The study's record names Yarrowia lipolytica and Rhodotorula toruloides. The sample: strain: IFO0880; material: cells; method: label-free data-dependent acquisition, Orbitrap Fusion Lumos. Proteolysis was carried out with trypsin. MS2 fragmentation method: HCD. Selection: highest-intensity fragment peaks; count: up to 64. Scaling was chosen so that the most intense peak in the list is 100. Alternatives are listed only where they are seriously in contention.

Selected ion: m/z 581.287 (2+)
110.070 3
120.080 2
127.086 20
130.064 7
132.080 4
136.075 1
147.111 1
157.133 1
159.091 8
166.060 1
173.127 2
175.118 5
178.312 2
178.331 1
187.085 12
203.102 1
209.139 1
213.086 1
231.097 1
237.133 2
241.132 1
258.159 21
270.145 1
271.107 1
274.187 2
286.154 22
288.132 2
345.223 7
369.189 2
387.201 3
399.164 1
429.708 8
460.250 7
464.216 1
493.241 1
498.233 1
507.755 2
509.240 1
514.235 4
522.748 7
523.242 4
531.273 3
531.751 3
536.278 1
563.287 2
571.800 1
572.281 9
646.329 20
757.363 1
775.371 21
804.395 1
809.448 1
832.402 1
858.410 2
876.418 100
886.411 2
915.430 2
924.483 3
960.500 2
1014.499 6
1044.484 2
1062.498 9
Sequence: VWTEWDAVR
Assignment confidence: 0.99
PTMs: none
Bonds covered: 8 of 8
Neutral mass: 1160.559 Da
Fragment ions: y7 at 876.418 | b2 at 286.154 | a2 at 258.159 | y6 at 775.371 | y5 at 646.329 | y8 at 1062.498 | parent-H2O 2+ at 572.281 | W immonium at 159.091 | y7-H2O 2+ at 429.708 | y3 at 345.223 | y4 at 460.250 | y8-H2O 2+ at 522.748 | y1 at 175.118 | y8-NH3 2+ at 523.242 | b3 at 387.201 | y8 2+ at 531.751 | y8-H2O at 1044.484 | y7-H2O at 858.410 | WT internal at 288.132 | y2 at 274.187 | b3-H2O at 369.189 | TE-H2O internal at 213.086 | TE internal at 231.097 | y6-H2O at 757.363 | TE-CO internal at 203.102 | b4-H2O at 498.233